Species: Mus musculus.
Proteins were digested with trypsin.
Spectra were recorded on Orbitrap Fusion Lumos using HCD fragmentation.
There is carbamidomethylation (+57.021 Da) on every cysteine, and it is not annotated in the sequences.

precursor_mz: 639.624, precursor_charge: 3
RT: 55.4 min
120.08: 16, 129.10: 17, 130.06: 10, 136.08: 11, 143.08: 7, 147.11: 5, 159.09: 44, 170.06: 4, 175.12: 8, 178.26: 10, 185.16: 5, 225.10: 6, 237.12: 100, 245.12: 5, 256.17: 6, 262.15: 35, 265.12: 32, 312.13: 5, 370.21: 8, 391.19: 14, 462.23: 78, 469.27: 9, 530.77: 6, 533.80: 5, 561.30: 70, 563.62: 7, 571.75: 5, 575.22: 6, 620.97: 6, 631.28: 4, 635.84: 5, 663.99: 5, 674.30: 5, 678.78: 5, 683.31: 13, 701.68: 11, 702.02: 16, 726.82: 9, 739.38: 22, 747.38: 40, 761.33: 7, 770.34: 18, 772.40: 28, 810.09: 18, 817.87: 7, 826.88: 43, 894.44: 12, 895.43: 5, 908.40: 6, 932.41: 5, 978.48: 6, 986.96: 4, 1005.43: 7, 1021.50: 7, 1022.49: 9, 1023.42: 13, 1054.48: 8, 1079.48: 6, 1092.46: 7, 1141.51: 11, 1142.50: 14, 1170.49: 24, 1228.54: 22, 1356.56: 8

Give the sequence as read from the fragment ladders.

The 3+ precursor ion, m/z 639.624, has neutral mass 1915.850 Da.

The y series is read from the C-terminus and starts from water plus a proton (19.018):
y1 175.12: +156.10 = R
y2 262.15: +87.03 = S
y3 391.19: +129.04 = E
y4 462.23: +71.04 = A
y5 561.30: +99.07 = V
y6 747.38: +186.08 = W
y7 894.44: +147.06 = F
y8 1054.48: +160.04 = C(+57.02)
y9 1141.51: +87.03 = S
y10 1228.54: +87.03 = S
Taking the last y ion from MH+ leaves 688.32 = a gap (residues unknown)

We read the b series from the N-terminus, starting from a proton (1.007):
b2 265.12: +264.11 = possibly T + Y (order not shown)
b 1023.42: +758.30 = a gap (residues unknown)
b 1170.49: +147.07 = F
b 1356.56: +186.07 = W

The complement of y 1228.54 lies 424.20 from b 265.12: a gap (residues unknown)

Putting the steps together: [264.11 Da][424.20 Da]SSCFWVAESR. This is not a full sequence.

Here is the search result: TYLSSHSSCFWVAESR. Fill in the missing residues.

264.11 Da is TY, whose residues add up to 264.111.
424.20 Da is LSSH, whose residues add up to 424.207.
The whole peptide comes to 1915.852 Da, against 1915.850 measured.

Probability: 99%
Annotated peaks: {"120.08": "imm. F", "136.08": "imm. Y", "159.09": "imm. W", "175.12": "y1", "225.10": "int. SH", "237.12": "a2", "245.12": "y2-NH3", "262.15": "y2", "265.12": "b2", "312.13": "int. SSH", "391.19": "y3", "462.23": "y4", "561.30": "y5", "674.30": "y11-H2O^2", "678.78": "b11^2", "683.31": "y11^2", "726.82": "y12^2", "747.38": "y6", "761.33": "y13-H2O^2", "770.34": "y13^2", "817.87": "y14-H2O^2", "826.88": "y14^2", "894.44": "y7", "908.40": "y15^2", "1023.42": "b9", "1054.48": "y8", "1141.51": "y9", "1142.50": "a10", "1170.49": "b10", "1228.54": "y10", "1356.56": "b11"}